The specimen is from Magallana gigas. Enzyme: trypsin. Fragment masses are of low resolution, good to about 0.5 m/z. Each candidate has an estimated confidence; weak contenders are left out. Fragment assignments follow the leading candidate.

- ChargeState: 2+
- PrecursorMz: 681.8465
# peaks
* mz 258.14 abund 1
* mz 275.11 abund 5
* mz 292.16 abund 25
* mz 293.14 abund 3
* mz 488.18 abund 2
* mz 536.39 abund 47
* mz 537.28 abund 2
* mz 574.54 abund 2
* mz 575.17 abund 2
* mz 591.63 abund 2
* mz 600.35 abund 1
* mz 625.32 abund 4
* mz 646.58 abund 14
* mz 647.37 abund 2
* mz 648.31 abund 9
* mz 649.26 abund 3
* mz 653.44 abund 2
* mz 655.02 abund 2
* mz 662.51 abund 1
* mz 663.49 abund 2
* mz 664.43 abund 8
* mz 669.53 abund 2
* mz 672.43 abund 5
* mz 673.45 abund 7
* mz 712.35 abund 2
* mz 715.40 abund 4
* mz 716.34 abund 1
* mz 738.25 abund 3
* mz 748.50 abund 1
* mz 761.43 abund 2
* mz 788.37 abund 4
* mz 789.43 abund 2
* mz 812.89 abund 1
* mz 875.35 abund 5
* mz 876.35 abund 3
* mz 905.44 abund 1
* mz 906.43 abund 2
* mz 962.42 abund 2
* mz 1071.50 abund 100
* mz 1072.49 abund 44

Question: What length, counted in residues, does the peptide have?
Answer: The peptide has 12 residues.

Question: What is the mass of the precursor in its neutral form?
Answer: (m/z − 1.00728) × 2 = 1361.678 Da.

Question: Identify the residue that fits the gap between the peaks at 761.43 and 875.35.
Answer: Here the gap is 113.92, a match for asparagine (N) with its residue mass of 114.04.

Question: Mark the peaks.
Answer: {"648.31": "y6", "761.43": "y7", "875.35": "y8", "1071.50": "y10", "536.39": "y10^2+", "292.16": "b2", "715.40": "b6", "275.11": "b2-NH3", "649.26": "y6 M+1", "716.34": "b6 M+1", "876.35": "y8 M+1", "1072.49": "y10 M+1"}

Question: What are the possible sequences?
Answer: YQPVNIPTSTDK (0.99)

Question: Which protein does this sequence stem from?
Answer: EGF-like domain-containing protein (A0A8W8JQE5), residues 361 to 372.